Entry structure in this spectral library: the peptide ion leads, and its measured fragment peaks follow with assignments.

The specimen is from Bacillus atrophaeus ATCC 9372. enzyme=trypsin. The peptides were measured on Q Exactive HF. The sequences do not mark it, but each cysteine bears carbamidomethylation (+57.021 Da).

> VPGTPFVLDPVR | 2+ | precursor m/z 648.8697
942.5383 ... 1.000 <y8>
371.2390 ... 0.680 <y3>
599.3391 ... 0.301 <y11^2+>
256.1283 ... 0.293 <PGT internal>
1100.6069 ... 0.211 <y10>
513.2921 ... 0.174 <y9-18^2+>
129.1022 ... 0.164
355.1964 ... 0.161 <b4>
175.1186 ... 0.153 <y1>
155.0810 ... 0.150 <PG internal>
698.4153 ... 0.144 <y6>
169.1331 ... 0.140 <a2>
471.7725 ... 0.136 <y8^2+>
197.1277 ... 0.117 <b2>
845.4905 ... 0.103 <y7>
337.1844 ... 0.096 <b4-18>
136.0754 ... 0.092
327.2004 ... 0.092 <a4>
120.0807 ... 0.091 <F immonium>
486.2661 ... 0.081 <y4>
590.3304 ... 0.081 <y11-18^2+>
572.3022 ... 0.080 <PFVLD internal>
238.1184 ... 0.076 <PGT-18 internal>
228.1338 ... 0.070
245.1270 ... 0.068 <PF internal>
926.4968 ... 0.061 <b9>
310.1750 ... 0.055
147.1124 ... 0.054
639.8586 ... 0.053 <precursor-18^2+>
110.0713 ... 0.053
254.1485 ... 0.052 <b3>
344.1965 ... 0.051 <PFV internal>
1043.5797 ... 0.044 <y9>
846.4828 ... 0.044
1197.6473 ... 0.044
827.4255 ... 0.043
143.1175 ... 0.040
311.1708 ... 0.040
159.0759 ... 0.039 <GT internal>
600.3505 ... 0.036
Confidence: 99%

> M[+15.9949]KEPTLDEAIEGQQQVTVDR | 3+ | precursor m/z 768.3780
1002.4839 ... 1.000
1030.5273 ... 0.591 <y9>
1031.4933 ... 0.542
490.2612 ... 0.435 <y4>
1159.5690 ... 0.425 <y10>
1171.6464 ... 0.338
717.3870 ... 0.304 <y6>
589.3303 ... 0.259 <y5>
1058.5641 ... 0.258
845.4457 ... 0.252 <y7>
1143.6562 ... 0.216
175.1187 ... 0.190 <y1>
516.2382 ... 0.185 <b9^2+>
806.3626 ... 0.177
1144.6385 ... 0.160
290.1453 ... 0.155 <y2>
480.7204 ... 0.147 <b8^2+>
1013.4855 ... 0.145
973.5157 ... 0.136
389.2137 ... 0.131 <y3>
405.1793 ... 0.120 <b3>
888.4578 ... 0.109
1299.7384 ... 0.103
1142.5471 ... 0.100 <y10-17>
501.7448 ... 0.096
1272.6472 ... 0.095 <y11>
1273.6204 ... 0.093
831.3951 ... 0.091 <b7>
1001.5525 ... 0.082
828.4168 ... 0.082 <y7-17>
1130.5740 ... 0.081
565.7909 ... 0.079
905.4270 ... 0.075
716.3694 ... 0.075 <b6>
960.4359 ... 0.073 <b8>
276.1376 ... 0.071 <b2>
1033.4709 ... 0.069
297.1182 ... 0.068
316.1119 ... 0.068 <DEA internal>
1145.6163 ... 0.066
Confidence: 99%